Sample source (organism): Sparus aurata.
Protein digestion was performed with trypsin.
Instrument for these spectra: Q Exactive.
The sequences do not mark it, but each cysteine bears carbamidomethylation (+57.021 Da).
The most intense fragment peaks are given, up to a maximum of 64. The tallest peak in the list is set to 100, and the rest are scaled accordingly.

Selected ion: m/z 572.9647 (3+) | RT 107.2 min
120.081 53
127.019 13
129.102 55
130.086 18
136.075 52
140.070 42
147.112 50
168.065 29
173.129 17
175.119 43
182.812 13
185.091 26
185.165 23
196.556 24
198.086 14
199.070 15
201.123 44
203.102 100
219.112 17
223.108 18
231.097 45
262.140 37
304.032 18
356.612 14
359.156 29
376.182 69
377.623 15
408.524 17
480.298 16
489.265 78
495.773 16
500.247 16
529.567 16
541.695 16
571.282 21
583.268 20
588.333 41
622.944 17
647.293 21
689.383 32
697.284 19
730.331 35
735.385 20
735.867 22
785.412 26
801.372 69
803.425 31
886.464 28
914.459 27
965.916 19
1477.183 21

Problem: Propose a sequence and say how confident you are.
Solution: TEDLRDAINTVINDK - 99%

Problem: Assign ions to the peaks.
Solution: 129.102 -> y1-H2O; 130.086 -> y1-NH3; 147.112 -> y1; 173.129 -> TV-CO internal; 201.123 -> TV internal; 203.102 -> a2; 231.097 -> b2; 262.140 -> y2; 359.156 -> y3-NH3; 376.182 -> y3; 489.265 -> y4; 500.247 -> DLRD internal; 588.333 -> y5; 689.383 -> y6; 730.331 -> b6; 735.385 -> y13-NH3++; 785.412 -> y7-H2O; 801.372 -> b7; 803.425 -> y7; 886.464 -> a8; 914.459 -> b8

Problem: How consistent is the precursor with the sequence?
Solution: By calculation the m/z is 572.9636, which means an error of +1.9 ppm.

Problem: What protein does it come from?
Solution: UDP-glucuronosyltransferase (LOC115582280, A0A671U3Z0), residues 423 to 437.

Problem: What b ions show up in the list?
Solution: b2, b6, b7 and b8.

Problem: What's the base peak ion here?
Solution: The peak at m/z 203.102 is a2: the first 2 residues (TE), charge 1+, minus CO.